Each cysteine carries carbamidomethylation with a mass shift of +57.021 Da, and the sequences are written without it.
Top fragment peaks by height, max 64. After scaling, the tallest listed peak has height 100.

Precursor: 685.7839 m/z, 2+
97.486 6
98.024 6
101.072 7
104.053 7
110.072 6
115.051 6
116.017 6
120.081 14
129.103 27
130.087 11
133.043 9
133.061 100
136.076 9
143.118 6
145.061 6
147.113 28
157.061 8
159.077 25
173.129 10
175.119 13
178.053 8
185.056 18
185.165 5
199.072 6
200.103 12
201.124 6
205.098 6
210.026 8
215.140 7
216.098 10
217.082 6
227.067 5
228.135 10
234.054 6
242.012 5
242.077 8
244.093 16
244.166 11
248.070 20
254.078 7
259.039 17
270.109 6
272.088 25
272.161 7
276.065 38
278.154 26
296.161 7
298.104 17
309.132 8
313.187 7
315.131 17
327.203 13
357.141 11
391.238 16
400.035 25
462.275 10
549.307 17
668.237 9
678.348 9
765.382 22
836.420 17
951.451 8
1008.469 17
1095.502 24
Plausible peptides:
- DCSGDASESALMK 0.99
Modifications: only the fixed ones
Formula: C52H87N15O24S2
Calculated mass: 1369.5490 Da
Interpreted peaks: b2 276.07, y1 147.11, y1-H2O 129.10, y2 278.15, y11 1095.50, y7 765.38, a2 248.07, y5 549.31, y8 836.42, y10 1008.47, int(GDA) 244.09, y3 391.24, y1-NH3 130.09, y4 462.28, imm(C(cam)) 133.04, y6 678.35, y9 951.45, int(SAL) 272.16, imm(M) 104.05

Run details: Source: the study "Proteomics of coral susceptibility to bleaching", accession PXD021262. Sample conditions: organism: Montipora capitata; material: coral tissue and skeletal matrix. Proteins were cut into peptides with trypsin. MS instrument: Q Exactive | fragmentation: HCD.